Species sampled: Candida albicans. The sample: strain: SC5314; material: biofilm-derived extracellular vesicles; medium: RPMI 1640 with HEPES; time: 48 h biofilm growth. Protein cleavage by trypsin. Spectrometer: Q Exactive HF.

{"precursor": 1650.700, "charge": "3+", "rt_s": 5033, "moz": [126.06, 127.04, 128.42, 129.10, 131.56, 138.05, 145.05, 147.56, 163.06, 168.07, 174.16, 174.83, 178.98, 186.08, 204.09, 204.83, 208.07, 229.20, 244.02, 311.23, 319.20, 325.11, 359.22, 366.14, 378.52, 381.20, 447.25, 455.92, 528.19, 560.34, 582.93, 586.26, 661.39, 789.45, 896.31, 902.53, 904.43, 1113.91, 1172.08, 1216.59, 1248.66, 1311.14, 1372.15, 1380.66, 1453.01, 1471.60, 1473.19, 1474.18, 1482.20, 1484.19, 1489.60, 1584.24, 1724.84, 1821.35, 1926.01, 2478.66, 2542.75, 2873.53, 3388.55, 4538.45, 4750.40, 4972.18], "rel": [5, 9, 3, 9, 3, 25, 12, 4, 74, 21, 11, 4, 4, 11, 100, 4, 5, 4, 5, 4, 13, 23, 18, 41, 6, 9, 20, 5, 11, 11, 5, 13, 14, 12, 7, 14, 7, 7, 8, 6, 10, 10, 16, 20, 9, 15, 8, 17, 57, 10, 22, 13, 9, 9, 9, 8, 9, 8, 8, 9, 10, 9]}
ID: NSQAN(HexNAc2Hex11)ASYSLFDDVM(ox)QALQTLQTAK via the M+1 peak
Est. probability: 90%
Calculated monoisotopic mass: 4948.0470 Da
Intensity explained: 48%
Cleavages seen: 9 of 24
Source protein: Glucan 1,3-beta-glucosidase BGL2 (BGL2, Q5AMT2)
Species: Candida albicans
Stretches of unproven order: N1-A6, S7-L10, F11-V14, M15-A17, T23-K25
Fragment assignments: 204.09 oxonium HexNAc, 1482.20 Y1^2+, 366.14 oxonium HexHexNAc, 138.05 oxonium HexNAc fragment, 168.07 oxonium HexNAc-2H2O, 1380.66 Y0^2+, 447.25 y4, 902.53 y8, 661.39 y6, 319.20 y3, 586.26 b6, 789.45 y7, 528.19 oxonium Hex2HexNAc, 560.34 y5, 186.08 oxonium HexNAc-H2O, 1248.66 y11, 129.10 y1-18, 1724.84 y15